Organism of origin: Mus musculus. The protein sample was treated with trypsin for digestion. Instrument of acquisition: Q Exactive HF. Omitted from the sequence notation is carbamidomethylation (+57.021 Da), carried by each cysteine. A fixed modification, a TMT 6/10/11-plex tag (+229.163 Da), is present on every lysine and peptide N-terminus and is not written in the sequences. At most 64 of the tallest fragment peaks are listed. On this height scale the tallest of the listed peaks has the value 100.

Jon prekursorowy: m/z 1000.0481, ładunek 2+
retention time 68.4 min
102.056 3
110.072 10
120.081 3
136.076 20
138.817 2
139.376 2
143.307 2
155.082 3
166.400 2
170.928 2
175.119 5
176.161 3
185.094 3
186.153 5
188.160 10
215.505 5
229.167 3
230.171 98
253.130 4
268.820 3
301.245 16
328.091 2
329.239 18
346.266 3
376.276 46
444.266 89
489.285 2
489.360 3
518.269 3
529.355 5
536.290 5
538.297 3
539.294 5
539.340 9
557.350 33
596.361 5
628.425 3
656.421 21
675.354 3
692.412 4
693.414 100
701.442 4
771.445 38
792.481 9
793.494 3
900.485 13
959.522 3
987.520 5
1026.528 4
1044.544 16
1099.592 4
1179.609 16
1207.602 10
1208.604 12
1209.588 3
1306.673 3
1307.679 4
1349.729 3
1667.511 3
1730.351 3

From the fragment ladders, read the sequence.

From precursor m/z 1000.0481 and charge 2+, the neutral mass comes to 1998.082 Da.

y ions in order from the C-terminus, measured from water plus a proton (19.018):
y1 376.276: +357.258 = K(+229.16)
y2 539.340: +163.064 = Y
y3 596.361: +57.021 = G
y4 693.414: +97.053 = P
y5 792.481: +99.067 = V
y ion 1099.592: +307.111 = perhaps C(+57.02) + F (order unknown)
MH+ minus the last y ion: 899.50 = residues left unassigned

b series, N-terminal end first, starting from the mass of a proton (1.007):
b1 329.239: +328.232 = V with the terminal +229.16
b2 444.266: +115.027 = D
b3 557.350: +113.084 = L/I
b4 656.421: +99.071 = V
b5 771.445: +115.024 = D
b6 900.485: +129.040 = E
b7 987.520: +87.035 = S
b8 1044.544: +57.024 = G
b9 1207.602: +163.058 = Y
b10 1306.673: +99.071 = V

matched_peptide = VDLVDESGYVPGYK; calculated_mass = 1998.072 Da. These steps cannot tell L from I.

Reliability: 0.99
Annotated peaks: y4 693.414, whole tag 230.171, b2 444.266, y1 376.276, b5 771.445, b3 557.350, b4 656.421, Y immonium 136.076, b1 329.239, a1 301.245, b8 1044.544, a9 1179.609, b6 900.485, b9+i 1208.604, b9 1207.602, y2 539.340, y5 792.481, a3 529.355, y3 596.361, b7 987.520, b8-H2O 1026.528, b10+i 1307.679, y8 1099.592, a4 628.425, internal PG 155.082, b10 1306.673, E immonium 102.056, a7 959.522